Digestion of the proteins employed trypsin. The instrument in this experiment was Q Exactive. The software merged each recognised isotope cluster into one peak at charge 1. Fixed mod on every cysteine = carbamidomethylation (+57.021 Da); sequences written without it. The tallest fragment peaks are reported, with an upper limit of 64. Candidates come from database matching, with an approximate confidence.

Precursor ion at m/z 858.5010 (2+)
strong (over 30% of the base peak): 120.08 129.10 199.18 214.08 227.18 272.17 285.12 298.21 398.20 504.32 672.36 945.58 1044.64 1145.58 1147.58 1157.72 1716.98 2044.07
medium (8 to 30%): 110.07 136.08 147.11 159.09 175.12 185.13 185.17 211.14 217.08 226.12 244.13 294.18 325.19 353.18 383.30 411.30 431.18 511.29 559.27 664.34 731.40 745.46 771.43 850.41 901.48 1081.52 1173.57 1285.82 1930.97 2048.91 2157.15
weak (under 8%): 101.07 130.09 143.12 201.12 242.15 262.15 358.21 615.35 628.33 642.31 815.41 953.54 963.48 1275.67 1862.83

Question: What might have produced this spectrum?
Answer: TDVDKLVSLLQPLFK
Match probability: 0.99
Other candidates: nothing close

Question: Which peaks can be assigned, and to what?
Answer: 147.11 (y1) | 294.18 (y2) | 504.32 (y4) | 745.46 (y6) | 945.58 (y8) | 1044.64 (y9) | 1157.72 (y10) | 1285.82 (y11) | 217.08 (b2) | 431.18 (b4) | 559.27 (b5) | 672.36 (b6) | 771.43 (b7) | 129.10 (y1-H2O) | 130.09 (y1-NH3) | 615.35 (y5-NH3) | 953.54 (b9-H2O) | 358.21 (PLF internal) | 101.07 (imm(Q)) | 120.08 (imm(F))